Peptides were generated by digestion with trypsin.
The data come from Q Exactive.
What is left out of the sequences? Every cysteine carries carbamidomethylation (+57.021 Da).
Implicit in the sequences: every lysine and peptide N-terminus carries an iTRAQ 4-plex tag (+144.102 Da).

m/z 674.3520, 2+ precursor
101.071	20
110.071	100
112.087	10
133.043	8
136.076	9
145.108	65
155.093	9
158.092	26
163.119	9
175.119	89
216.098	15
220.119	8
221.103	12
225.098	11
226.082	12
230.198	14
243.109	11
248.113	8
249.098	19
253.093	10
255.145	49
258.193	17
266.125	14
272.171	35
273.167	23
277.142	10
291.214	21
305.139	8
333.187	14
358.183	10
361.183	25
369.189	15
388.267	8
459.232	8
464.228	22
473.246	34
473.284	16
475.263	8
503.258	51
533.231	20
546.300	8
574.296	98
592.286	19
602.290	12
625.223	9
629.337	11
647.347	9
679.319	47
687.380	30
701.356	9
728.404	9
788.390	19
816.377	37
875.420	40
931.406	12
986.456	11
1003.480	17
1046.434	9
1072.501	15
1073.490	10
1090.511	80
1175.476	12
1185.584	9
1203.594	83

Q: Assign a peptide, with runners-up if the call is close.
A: LSQSSVESNPR
Confidence: very high, 99%
Alternative assignments: none

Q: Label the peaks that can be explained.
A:
Imm-Q	101.071
Imm-R-NH3	112.087
whole tag	145.108
y1-NH3+	158.092
y1+	175.119
a1+	230.198
y2-NH3+	255.145
b1+	258.193
y2+	272.171
y3-NH3+	369.189
y4+	473.246
b3+	473.284
y5+	602.290
b5-H2O+	629.337
b5+	647.347
y6+	701.356
b6-H2O+	728.404
y7+	788.390
y8+	875.420
y9-NH3+	986.456
y9+	1003.480
y10-H2O+	1072.501
y10-NH3+	1073.490
y10+	1090.511

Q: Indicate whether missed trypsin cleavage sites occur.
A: No.